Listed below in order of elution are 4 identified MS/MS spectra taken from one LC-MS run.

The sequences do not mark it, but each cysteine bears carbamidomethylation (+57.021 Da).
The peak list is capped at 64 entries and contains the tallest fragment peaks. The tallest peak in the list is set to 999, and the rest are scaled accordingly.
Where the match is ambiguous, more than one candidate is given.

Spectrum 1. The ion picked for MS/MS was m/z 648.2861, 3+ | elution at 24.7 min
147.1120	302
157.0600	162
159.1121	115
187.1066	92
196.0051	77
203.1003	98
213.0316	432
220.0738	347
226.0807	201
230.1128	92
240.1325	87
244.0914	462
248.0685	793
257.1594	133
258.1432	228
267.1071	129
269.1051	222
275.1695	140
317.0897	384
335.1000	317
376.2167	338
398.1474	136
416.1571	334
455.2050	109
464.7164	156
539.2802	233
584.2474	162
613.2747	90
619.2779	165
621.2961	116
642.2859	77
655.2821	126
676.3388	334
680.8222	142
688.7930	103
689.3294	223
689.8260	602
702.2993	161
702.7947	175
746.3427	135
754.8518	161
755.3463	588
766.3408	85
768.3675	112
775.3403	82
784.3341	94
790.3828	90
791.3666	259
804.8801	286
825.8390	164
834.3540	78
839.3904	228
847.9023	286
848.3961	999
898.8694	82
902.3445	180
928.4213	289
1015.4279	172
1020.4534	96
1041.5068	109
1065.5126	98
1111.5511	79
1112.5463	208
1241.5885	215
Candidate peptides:
1. SCSVMHEALHN[Deamidated]HYTQK [99%]
Mods: deamidation on N11; Cleavages seen: 15 of 15
Peak labels: 147.11 = y1, 159.11 = internal-SV-CO, 187.11 = internal-SV, 220.07 = a2, 230.11 = internal-TQ, 248.07 = b2, 257.16 = y2-H2O, 258.14 = y2-NH3, 267.11 = internal-HE, 269.11 = internal-MH, 275.17 = y2, 317.09 = b3-H2O, 335.10 = b3, 376.22 = y3, 398.15 = internal-MHE, 416.16 = b7++, 455.21 = internal-SVMH, 464.72 = y7++, 539.28 = y4, 619.28 = y15+++, 621.30 = y10++, 642.29 = prec-H2O+++, 676.34 = y5, 680.82 = y11-H2O++, 689.83 = y11++, 702.79 = b12++, 746.34 = y12-H2O++, 755.35 = y12++, 791.37 = y6, 804.88 = y13++, 825.84 = b14-H2O++, 839.39 = y14-H2O++, 848.40 = y14++, 898.87 = b15++, 902.34 = b8, 928.42 = y7, 1015.43 = b9, 1041.51 = y8, 1112.55 = y9, 1241.59 = y10

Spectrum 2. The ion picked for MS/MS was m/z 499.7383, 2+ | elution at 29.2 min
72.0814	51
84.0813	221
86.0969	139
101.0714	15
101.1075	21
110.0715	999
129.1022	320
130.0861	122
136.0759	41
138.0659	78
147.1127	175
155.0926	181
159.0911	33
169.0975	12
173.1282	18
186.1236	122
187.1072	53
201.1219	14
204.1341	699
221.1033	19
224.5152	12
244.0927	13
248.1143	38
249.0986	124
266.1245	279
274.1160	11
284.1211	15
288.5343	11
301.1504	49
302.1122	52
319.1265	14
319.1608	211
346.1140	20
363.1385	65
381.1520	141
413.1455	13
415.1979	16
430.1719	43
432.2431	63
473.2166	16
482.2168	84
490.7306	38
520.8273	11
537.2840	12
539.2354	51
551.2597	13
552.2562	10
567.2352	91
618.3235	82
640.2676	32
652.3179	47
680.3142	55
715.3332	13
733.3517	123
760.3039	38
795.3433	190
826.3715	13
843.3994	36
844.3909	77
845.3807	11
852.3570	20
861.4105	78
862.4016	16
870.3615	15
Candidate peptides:
1. HQDWLN[Deamidated]GK [99%]
Mods: deamidation on N6; Cleavages seen: 7 of 7
Peak labels: 84.08 = immonium K-NH3, 86.10 = immonium L/I, 101.07 = immonium Q, 101.11 = immonium K, 110.07 = immonium H, 129.10 = y1-H2O, 130.09 = y1-NH3, 147.11 = y1, 159.09 = immonium W, 186.12 = y2-H2O, 187.11 = y2-NH3, 204.13 = y2, 244.09 = internal-QD, 248.11 = b2-H2O, 249.10 = b2-NH3, 266.12 = b2, 274.12 = internal-DW-CO, 284.12 = b4++, 301.15 = y5-NH3++, 302.11 = internal-DW, 319.16 = y3, 363.14 = b3-H2O, 381.15 = b3, 415.20 = internal-DWL, 430.17 = internal-QDW, 432.24 = y4, 490.73 = prec-H2O++, 539.24 = a4, 567.24 = b4, 618.32 = y5, 652.32 = a5, 680.31 = b5, 733.35 = y6, 795.34 = b6, 843.40 = y7-H2O, 844.39 = y7-NH3, 852.36 = b7, 861.41 = y7

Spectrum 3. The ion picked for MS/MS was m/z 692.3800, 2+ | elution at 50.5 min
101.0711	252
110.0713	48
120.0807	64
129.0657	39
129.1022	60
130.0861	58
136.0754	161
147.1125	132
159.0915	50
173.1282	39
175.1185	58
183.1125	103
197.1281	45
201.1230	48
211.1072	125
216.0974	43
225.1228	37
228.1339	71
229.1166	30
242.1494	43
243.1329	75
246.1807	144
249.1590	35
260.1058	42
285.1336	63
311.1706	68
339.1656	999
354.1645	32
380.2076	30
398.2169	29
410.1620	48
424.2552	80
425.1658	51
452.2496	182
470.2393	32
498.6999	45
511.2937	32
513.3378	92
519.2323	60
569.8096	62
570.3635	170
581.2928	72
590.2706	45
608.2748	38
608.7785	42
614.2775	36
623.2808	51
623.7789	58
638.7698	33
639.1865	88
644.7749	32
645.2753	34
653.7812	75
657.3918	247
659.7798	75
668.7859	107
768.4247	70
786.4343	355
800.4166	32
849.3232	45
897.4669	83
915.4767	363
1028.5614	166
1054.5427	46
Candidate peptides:
1. QVQLQ[Deamidated]ESGPGLVK [99%]
Mods: deamidation on Q5; Cleavages seen: 9 of 12
Peak labels: 101.07 = a1, 129.10 = y1-H2O, 130.09 = y1-NH3, 147.11 = y1, 211.11 = b2-NH3, 228.13 = b2, 242.15 = internal-QL, 243.13 = internal-LQ[Deamidated], 246.18 = y2, 339.17 = b3-NH3, 452.25 = b4-NH3, 513.34 = y5, 569.81 = y11-H2O++, 570.36 = y6, 581.29 = b5-NH3, 657.39 = y7, 768.42 = y8-H2O, 786.43 = y8, 897.47 = y9-H2O, 915.48 = y9, 1028.56 = y10

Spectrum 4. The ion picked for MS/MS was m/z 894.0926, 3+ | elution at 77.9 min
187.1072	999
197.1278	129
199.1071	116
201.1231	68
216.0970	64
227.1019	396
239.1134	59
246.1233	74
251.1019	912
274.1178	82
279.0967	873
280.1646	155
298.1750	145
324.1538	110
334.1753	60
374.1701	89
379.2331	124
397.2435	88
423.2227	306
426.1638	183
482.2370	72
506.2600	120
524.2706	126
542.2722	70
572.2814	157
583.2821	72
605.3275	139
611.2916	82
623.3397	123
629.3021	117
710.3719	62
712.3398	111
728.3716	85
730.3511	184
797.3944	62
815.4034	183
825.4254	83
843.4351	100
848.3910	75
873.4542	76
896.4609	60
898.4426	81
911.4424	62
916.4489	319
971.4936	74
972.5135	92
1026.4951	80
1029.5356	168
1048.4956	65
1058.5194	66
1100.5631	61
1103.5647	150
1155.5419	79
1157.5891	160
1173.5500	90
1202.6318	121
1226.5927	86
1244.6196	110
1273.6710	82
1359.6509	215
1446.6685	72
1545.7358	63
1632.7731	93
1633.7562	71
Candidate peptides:
1. DYFPEPVTVSWN[Deamidated]SGALTSGVHTFPA [95%]
Mods: deamidation on N12; Cleavages seen: 15 of 24
Peak labels: 187.11 = y2, 197.13 = internal-PV, 199.11 = internal-PE-CO, 201.12 = internal-VT, 216.10 = internal-SGA, 227.10 = internal-PE, 239.11 = internal-HT, 246.12 = internal-SW-CO, 251.10 = a2, 274.12 = internal-SW, 279.10 = b2, 280.16 = internal-PVT-H2O, 298.18 = internal-PVT, 324.15 = internal-PEP, 334.18 = y3, 374.17 = internal-FPE, 397.24 = internal-PVTV, 423.22 = internal-PEPV, 426.16 = b3, 506.26 = y10-H2O++, 524.27 = internal-PEPVT, 572.28 = y5, 623.34 = internal-PEPVTV, 728.37 = y7, 797.39 = y8-H2O, 815.40 = y8, 898.44 = y9-H2O, 916.45 = y9, 1029.54 = y10, 1048.50 = b9, 1100.56 = y11, 1157.59 = y12, 1244.62 = y13, 1359.65 = y14, 1545.74 = y15, 1632.77 = y16

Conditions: The sample material stems from Homo sapiens. Serum IgG affinity-purified on desmoglein (Dsg1/Dsg3); bound and unbound fractions, heavy chains analysed, digested and run by LC-MS/MS on a Q Exactive Plus. Conditions of this sample: material: serum antibodies; clinical group: pemphigus; extract: desmoglein affinity column unbound fraction; method: LC-MS/MS, Q Exactive Plus. Fragmentation = HCD.